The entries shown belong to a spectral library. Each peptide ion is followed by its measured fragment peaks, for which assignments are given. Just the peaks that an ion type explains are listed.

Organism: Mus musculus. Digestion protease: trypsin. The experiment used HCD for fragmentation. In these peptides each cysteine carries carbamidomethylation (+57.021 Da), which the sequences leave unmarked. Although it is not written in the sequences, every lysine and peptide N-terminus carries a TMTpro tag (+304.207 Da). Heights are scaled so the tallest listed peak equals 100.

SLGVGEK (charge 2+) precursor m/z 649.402
305.21/56 whole tag
392.25/60 b_1
451.32/100 y_1
505.33/26 b_2
562.35/44 b_3
633.43/22 a_4
637.38/79 y_3
661.42/57 b_4
718.45/14 b_5
736.45/10 y_4
793.48/43 y_5
847.49/26 b_6
906.56/19 y_6
Certainty: 0.99

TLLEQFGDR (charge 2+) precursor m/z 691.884
120.08/17 F immonium
158.09/16 y_1-NH3
175.12/100 y_1
273.12/7 y_2-NH3
305.21/8 whole tag
330.14/12 y_3-NH3
347.17/5 y_3
406.26/19 b_1
477.21/11 y_4-NH3
494.24/8 y_4
519.35/22 b_2
605.27/8 y_5-NH3
622.29/37 y_5
632.43/29 b_3
682.88/19 p-H2O^2+
683.37/6 p-NH3^2+
733.48/4 a_4
751.34/10 y_6
761.47/40 b_4
864.42/14 y_7
889.53/31 b_5
977.51/26 y_8
1036.60/10 b_6
1093.62/5 b_7
1208.65/37 b_8
Certainty: 0.99

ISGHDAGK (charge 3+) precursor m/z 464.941
305.21/13 whole tag
350.21/24 b_4^2+
397.15/6 int(SGHD)
407.72/66 b_5^2+
416.23/9 y_5^2+
418.30/12 b_1
443.24/13 b_6^2+
451.32/28 y_1
477.34/13 a_2
487.32/12 b_2-H2O
488.26/6 y_7^2+
505.33/100 b_2
508.34/60 y_2
544.34/5 b_3-H2O
562.35/79 b_3
579.38/49 y_3
694.41/52 y_4
Certainty: 0.99